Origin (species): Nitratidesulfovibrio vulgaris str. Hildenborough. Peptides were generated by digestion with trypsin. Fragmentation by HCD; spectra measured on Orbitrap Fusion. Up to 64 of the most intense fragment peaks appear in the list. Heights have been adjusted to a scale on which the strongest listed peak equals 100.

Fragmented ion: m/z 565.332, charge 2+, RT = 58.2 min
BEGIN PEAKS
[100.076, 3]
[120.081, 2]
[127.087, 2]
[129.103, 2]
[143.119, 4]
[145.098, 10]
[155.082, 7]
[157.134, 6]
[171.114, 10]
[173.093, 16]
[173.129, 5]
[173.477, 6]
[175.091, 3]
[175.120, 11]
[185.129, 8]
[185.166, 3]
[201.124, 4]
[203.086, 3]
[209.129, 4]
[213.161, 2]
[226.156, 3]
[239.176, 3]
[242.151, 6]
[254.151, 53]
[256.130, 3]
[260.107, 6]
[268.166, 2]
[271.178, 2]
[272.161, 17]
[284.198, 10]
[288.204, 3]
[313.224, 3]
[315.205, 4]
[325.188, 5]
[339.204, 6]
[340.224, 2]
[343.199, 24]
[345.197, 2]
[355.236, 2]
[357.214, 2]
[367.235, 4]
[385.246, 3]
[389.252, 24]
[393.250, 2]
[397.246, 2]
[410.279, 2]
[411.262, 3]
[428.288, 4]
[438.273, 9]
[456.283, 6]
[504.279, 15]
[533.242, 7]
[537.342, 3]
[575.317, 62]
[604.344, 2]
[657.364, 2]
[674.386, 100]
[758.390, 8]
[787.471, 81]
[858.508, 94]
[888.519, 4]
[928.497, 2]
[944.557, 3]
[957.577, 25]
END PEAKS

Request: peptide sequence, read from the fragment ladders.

Converting the precursor at m/z 565.332 (2+) to neutral mass gives 1128.649 Da.

y series, C-terminal residue first, counted from water plus a proton (19.018):
y1 175.120: +156.102 = R
y2 288.204: +113.084 = L/I
y3 389.252: +101.048 = T
y4 504.279: +115.027 = D
y5 575.317: +71.038 = A
y6 674.386: +99.069 = V
y7 787.471: +113.085 = L/I
y8 858.508: +71.037 = A
y9 957.577: +99.069 = V
Interval from the last y ion to the full peptide (MH+): 172.08 = perhaps A + T (order unknown)

For the b series, read from the N-terminus and start from a proton (1.007):
b2 173.093: +172.086 = perhaps A + T (order unknown)
b3 272.161: +99.068 = V
b4 343.199: +71.038 = A
b5 456.283: +113.084 = L/I

Together the steps give (172.086 Da)VALVADTLR, with each open stretch written as its mass. Each L may be isoleucine.

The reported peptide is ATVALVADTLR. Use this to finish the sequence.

172.086: AT, 172.085 by calculation
Its calculated mass is 1128.650 Da, and the precursor gives 1128.649.

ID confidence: 99%
What each peak is: y1 (175.120), y2 (288.204), y3 (389.252), y4 (504.279), y5 (575.317), y6 (674.386), y7 (787.471), y8 (858.508), y9 (957.577), b2 (173.093), b3 (272.161), b4 (343.199), b5 (456.283), y2-NH3 (271.178), y6-NH3 (657.364), b2-H2O (155.082), b3-H2O (254.151), b4-H2O (325.188), b5-H2O (438.273), b6-H2O (537.342), a2 (145.098), a4 (315.205), a5 (428.288), internal VA-CO (143.119), internal AL-CO (157.134), internal VA (171.114), internal TV-CO (173.129), internal AL (185.129), internal LV-CO (185.166), internal TV (201.124), internal LV (213.161), internal VAL (284.198), internal ALVA (355.236), internal TVAL (385.246)